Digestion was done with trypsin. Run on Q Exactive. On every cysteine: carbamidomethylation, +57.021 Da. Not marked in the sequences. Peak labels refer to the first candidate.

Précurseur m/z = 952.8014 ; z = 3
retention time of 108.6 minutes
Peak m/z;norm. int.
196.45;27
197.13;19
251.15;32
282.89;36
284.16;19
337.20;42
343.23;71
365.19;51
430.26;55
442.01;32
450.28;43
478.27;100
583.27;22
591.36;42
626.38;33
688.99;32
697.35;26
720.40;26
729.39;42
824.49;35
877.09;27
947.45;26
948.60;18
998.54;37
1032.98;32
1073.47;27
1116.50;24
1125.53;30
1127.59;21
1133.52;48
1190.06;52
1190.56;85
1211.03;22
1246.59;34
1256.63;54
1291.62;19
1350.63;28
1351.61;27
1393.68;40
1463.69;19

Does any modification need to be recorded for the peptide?
No, none.

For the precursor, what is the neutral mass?
With 1.00728 as the proton mass, (m/z − 1.00728) × 3 = 2855.382 Da.

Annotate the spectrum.
y3 +PVK at 343.23; y4 +S at 430.26; y6 +PV at 626.38; y8 +PT at 824.49; y10 +SS at 998.54; y11 +E at 1127.59; y12 +E at 1256.63; y13 +H at 1393.68; y13^2 at 697.35; y21^2 at 1133.52; y22^2 +L at 1190.06; y23^2 +L at 1246.59; y24^3 +H at 877.09; b4 at 365.19; b5 +L at 478.27; b6 +L at 591.36; b7 +E at 720.40; b14 at 1463.69; a4 at 337.20; a5 at 450.28; int. PV at 197.13; int. HL at 251.15; int. PVS at 284.16; y22^2 M+1 at 1190.56

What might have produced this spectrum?
GAVHLLEEGEEADLHEESSPTPVSPVK
Match confidence: high, 99%